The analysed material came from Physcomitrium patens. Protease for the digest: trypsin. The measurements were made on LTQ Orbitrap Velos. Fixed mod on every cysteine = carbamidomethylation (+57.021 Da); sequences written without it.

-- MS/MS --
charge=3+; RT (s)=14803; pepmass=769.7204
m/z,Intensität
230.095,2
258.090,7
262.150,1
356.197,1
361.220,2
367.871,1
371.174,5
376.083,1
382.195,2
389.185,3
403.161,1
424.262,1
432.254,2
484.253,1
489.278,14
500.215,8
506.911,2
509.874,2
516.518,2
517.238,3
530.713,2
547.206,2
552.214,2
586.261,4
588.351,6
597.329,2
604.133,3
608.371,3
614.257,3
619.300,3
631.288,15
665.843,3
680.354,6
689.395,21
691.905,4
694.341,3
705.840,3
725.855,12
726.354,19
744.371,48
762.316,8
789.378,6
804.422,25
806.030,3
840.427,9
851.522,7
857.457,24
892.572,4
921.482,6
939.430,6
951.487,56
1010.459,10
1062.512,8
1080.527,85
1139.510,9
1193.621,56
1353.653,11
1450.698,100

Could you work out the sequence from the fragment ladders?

From precursor m/z 769.7204 and charge 3+, the neutral mass comes to 2306.139 Da.

y fragments, read from the C-terminus, starting with one water and one proton (19.018):
y2 262.150: +243.132 = possibly D + K, or R + S
y3 361.220: +99.070 = V
y4 432.254: +71.034 = A
y5 489.278: +57.024 = G
y6 588.351: +99.073 = V
y7 689.395: +101.044 = T
y8 804.422: +115.027 = D
y9 951.487: +147.065 = F
y10 1080.527: +129.040 = E
y11 1193.621: +113.094 = L/I
y12 1353.653: +160.032 = C(+57.02)
y13 1450.698: +97.045 = P
Interval from the last y ion to the full peptide (MH+): 856.45 = a gap, left open

b fragments, read from the N-terminus, starting with one proton (1.007):
b(n) 389.185: +388.178 = a gap, left open
b(n) 517.238: +128.053 = Q
b(n) 631.288: +114.050 = N
b(n) 744.371: +113.083 = L/I
b(n) 857.457: +113.086 = L/I

Result: [388.178]QNLLPCLEFDTVGAV[243.132], incomplete where a mass is shown. L = Leu or Ile.

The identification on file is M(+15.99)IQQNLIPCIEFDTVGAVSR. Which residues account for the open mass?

The gap of 388.178 is M(+15.99)IQ, calculated 388.178.
The gap of 243.132 is SR, calculated 243.133.
The peptide's calculated mass is 2306.140 Da.

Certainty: high
Labelled peaks: 230.095 int. PC-CO, 258.090 int. PC, 262.150 y2, 361.220 y3, 371.174 b3-H2O, 389.185 b3, 432.254 y4, 484.253 int. IQQN, 489.278 y5, 500.215 b4-NH3, 517.238 b4, 588.351 y6, 614.257 b5-NH3, 631.288 b5, 689.395 y7, 725.855 y13²⁺, 726.354 b6-H2O, 744.371 b6, 762.316 int. PCIEFD, 804.422 y8, 840.427 b7-NH3, 857.457 b7, 951.487 y9, 1062.512 y10-H2O, 1080.527 y10, 1193.621 y11, 1353.653 y12, 1450.698 y13